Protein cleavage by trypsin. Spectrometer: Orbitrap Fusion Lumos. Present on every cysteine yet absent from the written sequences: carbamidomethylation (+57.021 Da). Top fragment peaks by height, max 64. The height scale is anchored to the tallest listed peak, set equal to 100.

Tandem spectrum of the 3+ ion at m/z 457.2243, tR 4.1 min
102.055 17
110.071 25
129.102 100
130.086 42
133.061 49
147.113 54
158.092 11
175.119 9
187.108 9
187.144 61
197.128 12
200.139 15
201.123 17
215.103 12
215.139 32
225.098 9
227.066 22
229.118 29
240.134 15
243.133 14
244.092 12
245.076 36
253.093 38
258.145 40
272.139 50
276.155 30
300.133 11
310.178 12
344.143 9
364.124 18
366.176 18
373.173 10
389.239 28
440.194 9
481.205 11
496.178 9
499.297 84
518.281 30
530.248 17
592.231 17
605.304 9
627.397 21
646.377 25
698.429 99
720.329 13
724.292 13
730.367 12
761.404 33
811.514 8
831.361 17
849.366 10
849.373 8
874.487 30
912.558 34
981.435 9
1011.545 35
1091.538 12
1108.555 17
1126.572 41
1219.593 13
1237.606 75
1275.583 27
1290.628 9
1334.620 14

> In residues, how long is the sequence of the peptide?
Residues: 11.

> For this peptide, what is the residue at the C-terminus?
That is lysine (K).

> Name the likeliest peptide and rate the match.
DQDHLDKEIEK, confident, 99%

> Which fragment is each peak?
y1-H2O+ (129.102); y10-NH3+ (1237.606); y1+ (147.113); y1-NH3+ (130.086); y9+ (1126.572); y2-H2O+ (258.145); y8+ (1011.545); y6+ (761.404); y4+ (518.281); y7+ (874.487); y2+ (276.155); y3+ (389.239); y5+ (646.377); Imm-H (110.071); b2-NH3+ (227.066); internal DHL (366.176); b5-NH3+ (592.231); y9-H2O+ (1108.555); Imm-E (102.055); b6+ (724.292); b2+ (244.092); internal DHLD (481.205); internal DKE (373.173); b4+ (496.178); b8+ (981.435)

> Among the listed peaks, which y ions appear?
y1, y2, y3, y4, y5, y6, y7, y8 and y9.

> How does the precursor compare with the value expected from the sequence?
By calculation the m/z is 457.2247, which means an error of -0.8 ppm.